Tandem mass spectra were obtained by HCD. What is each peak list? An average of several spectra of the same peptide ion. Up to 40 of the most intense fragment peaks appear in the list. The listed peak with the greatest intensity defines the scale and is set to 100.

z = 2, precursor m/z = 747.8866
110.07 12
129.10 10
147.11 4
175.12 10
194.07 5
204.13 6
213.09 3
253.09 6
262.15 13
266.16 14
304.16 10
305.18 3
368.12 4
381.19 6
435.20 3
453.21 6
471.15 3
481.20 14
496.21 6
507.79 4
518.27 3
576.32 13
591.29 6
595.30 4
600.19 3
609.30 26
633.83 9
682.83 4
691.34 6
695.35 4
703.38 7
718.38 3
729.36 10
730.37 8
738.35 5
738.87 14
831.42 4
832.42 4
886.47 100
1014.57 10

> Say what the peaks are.
175.12: y1, 262.15: y2, 518.27: y5, 718.38: y7, 886.47: y9, 1014.57: y10, 507.79: y10^2, 576.32: y11^2, 633.83: y12^2, 691.34: y13^2, 481.20: b4, 609.30: b5, 682.83: y13-NH3^2, 591.29: b5-H2O, 453.21: a4, 253.09: DH internal, 266.16: HK internal, 368.12: N[Deamidated]DH internal, 381.19: DHK internal, 496.21: N[Deamidated]DHK internal, 110.07: immonium H

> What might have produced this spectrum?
{"LN[Deamidated]DHKPASIGQASR": "99%"}

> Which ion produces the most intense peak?
m/z 886.47 is y9: the last 9 residues (PASIGQASR), charge 1+.

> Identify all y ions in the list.
y1, y2, y5, y7, y9, y10, y11, y12 and y13.

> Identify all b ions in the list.
b4 and b5.